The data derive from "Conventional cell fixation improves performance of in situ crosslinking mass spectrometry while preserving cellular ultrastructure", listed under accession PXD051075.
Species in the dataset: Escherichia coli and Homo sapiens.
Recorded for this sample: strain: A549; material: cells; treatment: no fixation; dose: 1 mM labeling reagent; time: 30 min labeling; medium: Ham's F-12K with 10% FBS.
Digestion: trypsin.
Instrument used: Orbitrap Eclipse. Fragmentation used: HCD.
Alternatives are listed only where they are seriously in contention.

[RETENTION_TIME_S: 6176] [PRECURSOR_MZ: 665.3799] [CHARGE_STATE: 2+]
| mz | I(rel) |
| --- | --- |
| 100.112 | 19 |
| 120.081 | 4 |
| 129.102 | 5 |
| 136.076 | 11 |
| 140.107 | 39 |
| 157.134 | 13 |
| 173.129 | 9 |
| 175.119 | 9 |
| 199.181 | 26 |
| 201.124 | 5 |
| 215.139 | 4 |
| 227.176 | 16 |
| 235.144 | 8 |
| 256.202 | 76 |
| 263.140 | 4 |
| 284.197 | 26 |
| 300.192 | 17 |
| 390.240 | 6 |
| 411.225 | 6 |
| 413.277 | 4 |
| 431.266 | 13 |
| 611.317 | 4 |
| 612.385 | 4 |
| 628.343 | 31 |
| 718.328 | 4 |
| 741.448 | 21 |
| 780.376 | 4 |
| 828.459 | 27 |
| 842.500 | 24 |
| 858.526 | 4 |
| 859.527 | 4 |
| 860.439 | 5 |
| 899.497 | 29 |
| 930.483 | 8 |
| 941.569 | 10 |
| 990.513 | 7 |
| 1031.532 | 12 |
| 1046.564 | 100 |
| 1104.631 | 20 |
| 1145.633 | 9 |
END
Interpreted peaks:
| m/z | ion |
|---|---|
| 175.12 | y1+ |
| 628.34 | y5+ |
| 828.46 | y7+ |
| 899.50 | y8+ |
| 1046.56 | y9+ |
| 1145.63 | y10+ |
| 284.20 | b2+ |
| 431.27 | b3+ |
| 611.32 | y5-NH3+ |
| 157.13 | a1+ |
| 256.20 | a2+ |
| 173.13 | internal SL-CO |
| 201.12 | internal SL |
| 120.08 | imm F |
Proposed peptide: K[+56.0262]VFASLPQVER
ID confidence: 0.90
PTMs: propionylation on K1
Calculated mass: 1328.7452 Da
Precursor error: +0.0 ppm
Intensity explained: 55%
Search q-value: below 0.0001
Protein match: WD repeat-containing protein 1 (WDR1, O75083)
Position in protein: 7-17
Protein's organism: Homo sapiens
Precursor neutral mass: 1328.745 Da